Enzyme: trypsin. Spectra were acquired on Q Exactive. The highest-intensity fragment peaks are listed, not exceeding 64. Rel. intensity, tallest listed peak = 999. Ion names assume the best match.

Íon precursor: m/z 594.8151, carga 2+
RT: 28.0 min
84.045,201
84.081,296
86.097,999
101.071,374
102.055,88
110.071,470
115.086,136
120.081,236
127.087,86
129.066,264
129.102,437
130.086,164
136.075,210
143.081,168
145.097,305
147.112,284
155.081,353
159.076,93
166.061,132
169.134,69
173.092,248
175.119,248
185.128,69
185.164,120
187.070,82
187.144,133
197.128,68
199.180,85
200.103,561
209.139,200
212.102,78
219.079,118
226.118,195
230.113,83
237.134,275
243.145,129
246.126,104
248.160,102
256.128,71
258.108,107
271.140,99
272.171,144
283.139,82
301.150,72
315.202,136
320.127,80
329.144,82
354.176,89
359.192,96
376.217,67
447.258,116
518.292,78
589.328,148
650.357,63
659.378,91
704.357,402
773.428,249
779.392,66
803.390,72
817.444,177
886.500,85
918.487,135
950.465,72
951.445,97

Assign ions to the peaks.
147.11	y1
248.16	y2
376.22	y3
447.26	y4
518.29	y5
589.33	y6
704.36	y7
817.44	y8
918.49	y9
129.07	b2
200.10	b3
271.14	b4
129.10	y1-H2O
130.09	y1-NH3
359.19	y3-NH3
354.18	b5-H2O
101.07	a2
243.15	a4
258.11	int DAA
283.14	int AQT-H2O
301.15	int AQT
329.14	int DAAA
84.05	immonium Q-NH3
84.08	immonium K-NH3
86.10	immonium L/I

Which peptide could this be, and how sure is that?
GAAATIDAAAQTK (confidence 99%)